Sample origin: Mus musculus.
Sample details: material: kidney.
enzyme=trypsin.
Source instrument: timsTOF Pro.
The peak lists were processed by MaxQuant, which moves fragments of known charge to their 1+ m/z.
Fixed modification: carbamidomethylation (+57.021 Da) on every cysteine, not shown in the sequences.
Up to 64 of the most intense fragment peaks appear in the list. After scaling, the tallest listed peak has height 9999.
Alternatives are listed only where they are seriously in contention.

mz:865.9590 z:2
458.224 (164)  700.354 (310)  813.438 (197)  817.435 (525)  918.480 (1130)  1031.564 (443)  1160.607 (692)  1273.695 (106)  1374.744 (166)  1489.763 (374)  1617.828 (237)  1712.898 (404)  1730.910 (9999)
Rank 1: IQDTIEITGTFK(+72.02)HR 85%
PTMs: lactylation on K12 | Theoretical neutral mass: 1729.8999 Da | Matched intensity: 97% | Protein's organism: Mus musculus
Matched peaks: 458.224 (b4), 700.354 (b6), 813.438 (b7), 817.435 (y6), 918.480 (y7), 1031.564 (y8), 1160.607 (y9), 1273.695 (y10), 1374.744 (y11), 1489.763 (y12), 1617.828 (y13), 1730.910 (precursor)